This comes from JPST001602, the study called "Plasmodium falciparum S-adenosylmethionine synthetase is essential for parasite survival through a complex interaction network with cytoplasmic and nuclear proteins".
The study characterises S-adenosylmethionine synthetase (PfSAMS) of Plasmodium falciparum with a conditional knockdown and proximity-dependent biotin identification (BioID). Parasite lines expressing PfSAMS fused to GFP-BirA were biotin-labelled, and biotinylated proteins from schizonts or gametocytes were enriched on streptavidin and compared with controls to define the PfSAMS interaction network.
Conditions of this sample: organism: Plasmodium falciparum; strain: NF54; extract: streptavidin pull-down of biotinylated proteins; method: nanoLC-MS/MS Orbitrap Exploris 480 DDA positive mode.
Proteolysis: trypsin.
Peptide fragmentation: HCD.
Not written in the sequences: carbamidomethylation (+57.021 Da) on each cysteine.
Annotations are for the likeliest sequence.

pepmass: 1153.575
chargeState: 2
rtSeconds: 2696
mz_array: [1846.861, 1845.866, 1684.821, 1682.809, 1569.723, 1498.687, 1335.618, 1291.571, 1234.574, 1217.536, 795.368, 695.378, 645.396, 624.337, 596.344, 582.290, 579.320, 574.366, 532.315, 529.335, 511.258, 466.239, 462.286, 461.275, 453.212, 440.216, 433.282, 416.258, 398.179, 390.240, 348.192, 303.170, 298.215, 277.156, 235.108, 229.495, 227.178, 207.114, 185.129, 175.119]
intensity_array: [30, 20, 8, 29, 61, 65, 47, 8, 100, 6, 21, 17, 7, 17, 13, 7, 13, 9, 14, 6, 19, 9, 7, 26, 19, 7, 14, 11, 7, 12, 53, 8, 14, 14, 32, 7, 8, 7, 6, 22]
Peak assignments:
| m/z | ion |
|---|---|
| 175.119 | y1 |
| 453.212 | y3 |
| 795.368 | y6 |
| 1234.574 | y10 |
| 1335.618 | y11 |
| 1498.687 | y12 |
| 1569.723 | y13 |
| 1682.809 | y14 |
| 1845.866 | y15 |
| 235.108 | b2 |
| 348.192 | b3 |
| 461.275 | b4 |
| 624.337 | b5 |
| 1217.536 | y10-NH3 |
| 207.114 | a2 |
| 433.282 | a4 |
| 596.344 | a5 |
| 185.129 | int. AL |
| 227.178 | int. LL |
| 277.156 | int. LY |
| 298.215 | int. ALL |
| 390.240 | int. LLY |
| 440.216 | int. PLND |
| 511.258 | int. YLAY |
| 1846.861 | y15 M+1 |
Best hit: YALLYLAYTPLNDLNDYDR
Confidence: 0.99
Elemental formula: C107H156N24O33
Theoretical neutral mass: 2305.1267 Da
Matched intensity: 83%
Backbone bonds with an ion: 11 of 18